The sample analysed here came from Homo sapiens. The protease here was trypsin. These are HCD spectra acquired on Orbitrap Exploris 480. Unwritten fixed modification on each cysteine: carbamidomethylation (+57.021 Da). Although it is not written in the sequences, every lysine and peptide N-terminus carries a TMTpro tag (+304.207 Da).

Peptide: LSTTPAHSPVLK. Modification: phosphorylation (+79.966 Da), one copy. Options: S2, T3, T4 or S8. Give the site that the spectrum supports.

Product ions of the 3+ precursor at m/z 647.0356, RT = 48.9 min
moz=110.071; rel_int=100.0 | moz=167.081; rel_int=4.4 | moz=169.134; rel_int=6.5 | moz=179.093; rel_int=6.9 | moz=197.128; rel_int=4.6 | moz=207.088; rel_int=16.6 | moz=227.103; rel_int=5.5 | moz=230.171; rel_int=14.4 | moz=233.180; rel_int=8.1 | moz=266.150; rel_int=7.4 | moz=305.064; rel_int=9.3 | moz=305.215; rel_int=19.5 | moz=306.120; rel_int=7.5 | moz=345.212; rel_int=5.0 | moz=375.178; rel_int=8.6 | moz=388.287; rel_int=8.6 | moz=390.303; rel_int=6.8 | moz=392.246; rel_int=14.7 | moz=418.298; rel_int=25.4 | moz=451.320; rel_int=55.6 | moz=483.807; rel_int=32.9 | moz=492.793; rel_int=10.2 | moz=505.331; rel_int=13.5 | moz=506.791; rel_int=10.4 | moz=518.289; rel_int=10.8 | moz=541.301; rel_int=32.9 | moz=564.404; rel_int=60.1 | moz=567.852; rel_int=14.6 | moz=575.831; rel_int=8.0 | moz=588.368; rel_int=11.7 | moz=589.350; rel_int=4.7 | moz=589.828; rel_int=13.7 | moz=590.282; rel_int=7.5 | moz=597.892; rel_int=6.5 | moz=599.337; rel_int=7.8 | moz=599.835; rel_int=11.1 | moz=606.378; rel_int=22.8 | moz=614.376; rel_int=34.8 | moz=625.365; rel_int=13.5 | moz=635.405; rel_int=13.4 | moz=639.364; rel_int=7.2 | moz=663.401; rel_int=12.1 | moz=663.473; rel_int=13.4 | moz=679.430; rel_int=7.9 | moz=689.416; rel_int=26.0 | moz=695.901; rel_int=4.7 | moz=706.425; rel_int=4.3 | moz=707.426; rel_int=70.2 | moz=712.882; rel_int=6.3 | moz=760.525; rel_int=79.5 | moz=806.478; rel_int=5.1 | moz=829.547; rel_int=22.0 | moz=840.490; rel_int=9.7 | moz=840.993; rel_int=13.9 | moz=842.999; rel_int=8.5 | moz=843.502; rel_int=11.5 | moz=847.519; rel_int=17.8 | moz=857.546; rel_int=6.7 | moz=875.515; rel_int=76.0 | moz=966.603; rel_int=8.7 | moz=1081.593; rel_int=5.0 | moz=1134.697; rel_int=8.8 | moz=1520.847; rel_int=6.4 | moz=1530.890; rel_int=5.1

Site: S8. Peptide: LSTTPAHS(+79.97)PVLK. The ion evidence from b7^2+ at 506.791, b4 at 707.426 and b6 at 875.515 matches a modified S8 and not a modification on T4. Localization to S8 is in line with b3 at 606.378, b4 at 707.426 and b6 at 875.515; localization to T3 is not. S8, not S2, is consistent with b3 at 606.378, b4 at 707.426 and b6 at 875.515.

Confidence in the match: 99%
Assignments:
110.071: immonium H
169.134: internal PV-CO
197.128: internal PV
305.064: internal HS(+79.97)
305.215: intact tag
390.303: a1
418.298: b1
451.320: y1
483.807: y6-H3PO4^2+
505.331: b2
506.791: b7^2+
541.301: b8-H3PO4^2+
564.404: y2
567.852: y8-H3PO4^2+
588.368: b3-H2O
589.828: b9-H3PO4^2+
606.378: b3
614.376: prec-H3PO4^3+
639.364: b10-H3PO4^2+
663.473: y3
679.430: a4
689.416: b4-H2O
695.901: b11-H3PO4^2+
707.426: b4
760.525: y4
829.547: y5-H3PO4
847.519: a6
875.515: b6
966.603: y6-H3PO4
1081.593: b8-H3PO4
1134.697: y8-H3PO4